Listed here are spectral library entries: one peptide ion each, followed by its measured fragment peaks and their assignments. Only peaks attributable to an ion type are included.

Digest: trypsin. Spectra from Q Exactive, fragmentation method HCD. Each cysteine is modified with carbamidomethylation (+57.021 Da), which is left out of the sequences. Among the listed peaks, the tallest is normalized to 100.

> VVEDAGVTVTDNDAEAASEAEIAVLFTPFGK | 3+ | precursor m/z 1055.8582
217.081	7% [int TD]
228.134	6% [int AGV]
270.108	6% [int ASE-H2O]
284.196	5% [int IAV]
288.118	9% [int ASE]
302.150	5% [int PFG]
314.170	6% [int AEI]
316.113	7% [int EDA]
343.160	7% [int DAGV]
351.202	13% [y3]
360.225	5% [int VLF]
415.181	9% [int VEDA]
417.162	6% [int SEAE]
430.244	7% [y4-H2O]
443.212	7% [b4]
446.151	8% [int TDND]
448.255	100% [y4]
514.250	9% [b5]
531.292	6% [y5-H2O]
543.278	6% [a6]
549.302	40% [y5]
571.271	28% [b6]
642.345	8% [a7]
670.339	31% [b7]
678.362	5% [y6-H2O]
696.370	28% [y6]
753.375	22% [b8-H2O]
771.386	14% [b8]
809.454	28% [y7]
852.444	16% [b9-H2O]
870.458	8% [b9]
908.522	22% [y8]
979.559	27% [y9]
1092.644	10% [y10]
1221.684	11% [y11]
1292.725	12% [y12]
1508.797	10% [y14]
1579.833	6% [y15]
Confidence: 0.99

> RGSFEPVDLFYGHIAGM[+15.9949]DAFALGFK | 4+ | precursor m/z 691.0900
294.181	8% [y2]
308.172	7% [int GHI]
312.155	32% [int PVD]
351.202	18% [y3]
358.150	13% [int YGH]
420.234	7% [a4]
448.230	18% [b4]
464.286	12% [y4]
505.218	6% [int FYGH]
535.324	13% [y5]
549.275	22% [a5]
577.272	100% [b5]
682.391	17% [y6]
745.401	7% [a7]
753.427	6% [y7]
773.391	6% [b7]
888.419	47% [b8]
1008.516	6% [y10-CH4SO]
1072.513	5% [y10]
1079.554	11% [y11-CH4SO]
1143.551	10% [y11]
Confidence: 0.99

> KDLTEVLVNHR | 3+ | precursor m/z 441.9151
102.055	16% [imm E]
110.071	24% [imm H]
112.087	5% [imm R-NH3]
158.092	6% [y1-NH3]
175.119	54% [y1]
185.165	17% [int VL-CO]
197.128	4% [int LT-H2O]
201.123	22% [int DL-CO]
213.160	5% [int VL]
215.139	4% [int LT]
226.118	8% [b2-H2O]
227.102	7% [b2-NH3]
229.118	10% [int DL]
231.097	13% [int TE]
244.129	15% [b2]
252.109	7% [int NH]
263.148	15% [y4++]
295.151	8% [y2-NH3]
312.155	7% [int DLT-H2O]
312.177	33% [y2]
319.690	12% [y5++]
330.165	12% [int DLT]
340.186	4% [b3-NH3]
357.213	10% [b3]
369.224	6% [y6++]
409.193	14% [y3-NH3]
426.220	81% [y3]
440.250	7% [b4-H2O]
458.261	7% [b4]
459.209	5% [int DLTE]
508.262	11% [y4-NH3]
525.289	100% [y4]
569.292	11% [b5-H2O]
570.275	11% [b5-NH3]
587.303	33% [b5]
621.349	6% [y5-NH3]
638.372	62% [y5]
658.376	5% [a6]
668.356	6% [b6-H2O]
669.346	6% [b6-NH3]
686.370	35% [b6]
737.440	13% [y6]
799.455	12% [b7]
866.483	8% [y7]
967.529	5% [y8]
Confidence: 0.90